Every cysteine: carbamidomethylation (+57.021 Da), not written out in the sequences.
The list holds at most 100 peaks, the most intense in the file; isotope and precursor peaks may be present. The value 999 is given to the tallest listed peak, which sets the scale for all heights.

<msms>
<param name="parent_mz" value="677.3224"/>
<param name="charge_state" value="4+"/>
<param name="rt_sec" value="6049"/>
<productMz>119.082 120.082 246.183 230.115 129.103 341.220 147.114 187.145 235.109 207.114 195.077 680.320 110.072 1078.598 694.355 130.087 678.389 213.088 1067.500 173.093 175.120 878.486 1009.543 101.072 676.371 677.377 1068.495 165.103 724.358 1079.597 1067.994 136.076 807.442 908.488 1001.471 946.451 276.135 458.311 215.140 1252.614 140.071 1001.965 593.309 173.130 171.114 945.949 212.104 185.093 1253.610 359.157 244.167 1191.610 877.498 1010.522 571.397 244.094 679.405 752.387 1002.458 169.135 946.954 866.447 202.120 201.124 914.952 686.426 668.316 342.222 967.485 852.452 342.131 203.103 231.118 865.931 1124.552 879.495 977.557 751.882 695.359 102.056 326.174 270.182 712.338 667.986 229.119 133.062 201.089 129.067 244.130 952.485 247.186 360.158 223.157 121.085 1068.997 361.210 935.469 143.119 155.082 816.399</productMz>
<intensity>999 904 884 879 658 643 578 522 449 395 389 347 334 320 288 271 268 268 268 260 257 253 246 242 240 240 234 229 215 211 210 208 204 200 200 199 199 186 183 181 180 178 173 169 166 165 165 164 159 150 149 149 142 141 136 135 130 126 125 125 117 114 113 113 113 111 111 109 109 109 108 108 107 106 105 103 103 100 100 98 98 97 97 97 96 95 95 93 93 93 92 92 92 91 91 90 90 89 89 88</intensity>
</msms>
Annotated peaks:
147.114 y1 +K
246.183 y2 +V
361.210 y3 +D
724.358 y6 +SFE
852.452 y7 +K
967.485 y8 +D
1252.614 y11 +GEV
751.882 y13^2+ +HI
816.399 y14^2+ +E
865.931 y15^2+ +V
945.949 y16^2+ +C
1067.500 y18^2+ +DQ
230.115 b2 +TQ
359.157 b3 +E
129.103 y1-18
130.087 y1-17
1001.471 y17-17^2+
212.104 b2-18
213.088 b2-17
342.131 b3-17
202.120 a2
101.072 Imm-Q
102.056 Imm-E
110.072 Imm-H
120.082 Imm-F
121.085 Imm-F 13C
231.118 b2 13C
247.186 y2 13C
752.387 y13^2+ 13C
946.451 y16^2+ 13C
946.954 y16^2+ 13C2
1001.965 y17-17^2+ 13C
1002.458 y17-17^2+ 13C2
1067.994 y18^2+ 13C
1068.495 y18^2+ 13C2
1068.997 y18^2+ 13C3
1253.610 y11 13C
Shortlist:
  TQETLDQCVEHIGEVDKSFEDVK | 99%
PTMs: only the fixed ones | Chemical formula: C114H180N30O44S | Monoisotopic mass: 2705.2490 Da | Explained intensity: 42% | Bonds covered: 14 of 22 | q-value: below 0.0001 | From protein: Succinate dehydrogenase [ubiquinone] flavoprotein subunit, mitochondrial (SDH12, Q5A1E8) | Protein positions: 522-544 | Taxon: Candida albicans

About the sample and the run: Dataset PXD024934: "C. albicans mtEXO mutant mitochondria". Sample origin: Candida albicans. The sample: material: isolated mitochondria; extract: FASP trypsin digest. Proteins were cut into peptides with trypsin. The spectra come from LTQ Orbitrap Elite, and fragmentation was by HCD.